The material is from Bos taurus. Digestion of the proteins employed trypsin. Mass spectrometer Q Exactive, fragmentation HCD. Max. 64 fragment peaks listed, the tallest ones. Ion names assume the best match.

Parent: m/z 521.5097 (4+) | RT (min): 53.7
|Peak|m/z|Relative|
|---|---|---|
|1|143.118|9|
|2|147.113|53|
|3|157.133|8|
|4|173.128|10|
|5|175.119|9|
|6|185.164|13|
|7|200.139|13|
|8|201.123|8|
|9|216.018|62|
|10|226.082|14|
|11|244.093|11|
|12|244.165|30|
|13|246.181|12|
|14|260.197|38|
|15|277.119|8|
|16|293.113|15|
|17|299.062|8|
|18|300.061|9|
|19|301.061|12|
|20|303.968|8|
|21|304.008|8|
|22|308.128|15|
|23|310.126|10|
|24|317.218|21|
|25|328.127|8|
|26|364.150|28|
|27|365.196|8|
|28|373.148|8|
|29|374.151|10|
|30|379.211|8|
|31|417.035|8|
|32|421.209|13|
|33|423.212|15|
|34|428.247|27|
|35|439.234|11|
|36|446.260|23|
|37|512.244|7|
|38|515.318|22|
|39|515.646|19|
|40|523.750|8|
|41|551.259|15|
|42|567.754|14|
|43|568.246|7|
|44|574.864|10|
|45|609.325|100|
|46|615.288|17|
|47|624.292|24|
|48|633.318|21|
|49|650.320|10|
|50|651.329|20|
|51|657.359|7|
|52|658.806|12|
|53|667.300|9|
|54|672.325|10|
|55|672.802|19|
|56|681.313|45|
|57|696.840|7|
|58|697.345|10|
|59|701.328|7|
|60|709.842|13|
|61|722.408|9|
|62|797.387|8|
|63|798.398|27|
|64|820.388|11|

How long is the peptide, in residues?
Its length is 19 residues.

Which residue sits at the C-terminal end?
Lysine, i.e. K.

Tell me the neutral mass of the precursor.
From (m/z − 1.00728) × 4 we get 2082.010 Da.

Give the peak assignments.
ion	m/z
y1	147.113
y2	246.181
y3	317.218
y4	446.260
y5	609.325
y6	722.408
b3	365.196
b5	551.259
b10++	523.750
b12++	624.292
b13++	681.313
y4-H2O	428.247
b12-H2O++	615.288
b13-NH3++	672.802
a2	200.139
internal YEA	364.150

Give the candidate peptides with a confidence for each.
1. NLHDALSGHTSNNIYEAVK - near certain

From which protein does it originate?
Elongator complex protein 3 (ELP3, Q2KJ61), residues 188 to 206.

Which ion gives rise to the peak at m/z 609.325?
m/z 609.325 = y5; the last 5 residues (YEAVK), charge 1+.